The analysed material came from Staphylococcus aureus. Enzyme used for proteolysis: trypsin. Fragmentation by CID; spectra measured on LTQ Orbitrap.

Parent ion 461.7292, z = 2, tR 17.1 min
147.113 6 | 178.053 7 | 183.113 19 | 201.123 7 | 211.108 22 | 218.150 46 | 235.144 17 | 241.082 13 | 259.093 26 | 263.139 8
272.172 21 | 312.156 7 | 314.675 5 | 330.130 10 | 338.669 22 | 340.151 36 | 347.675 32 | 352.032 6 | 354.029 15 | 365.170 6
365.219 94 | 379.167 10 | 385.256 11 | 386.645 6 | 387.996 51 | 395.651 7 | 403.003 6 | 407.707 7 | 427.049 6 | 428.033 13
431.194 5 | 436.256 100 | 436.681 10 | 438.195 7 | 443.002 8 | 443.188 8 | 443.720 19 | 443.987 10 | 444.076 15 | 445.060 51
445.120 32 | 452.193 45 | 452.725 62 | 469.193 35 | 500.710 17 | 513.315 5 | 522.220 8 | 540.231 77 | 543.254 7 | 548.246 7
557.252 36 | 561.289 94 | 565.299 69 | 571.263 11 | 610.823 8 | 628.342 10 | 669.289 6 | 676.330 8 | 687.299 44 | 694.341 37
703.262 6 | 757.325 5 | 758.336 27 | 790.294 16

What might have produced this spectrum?
EVEEAFAK, 0.99

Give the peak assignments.
- y(1), 147.113
- y(2), 218.150
- y(3), 365.219
- y(4), 436.256
- y(5), 565.299
- y(6), 694.341
- y(6)^2+, 347.675
- y(6)-18, 676.330
- y(6)-18^2+, 338.669
- b(2)-18, 211.108
- b(3)-18, 340.151
- b(4)-18, 469.193
- b(5)-18, 540.231
- b(6)-18, 687.299
- b(7)-18, 758.336
- a(2), 201.123
- parent-18^2+, 452.725
- int(EE-18), 241.082
- int(EE), 259.093
- int(EEA), 330.130

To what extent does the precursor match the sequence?
Calculated m/z: 461.7295; error: -0.6 ppm.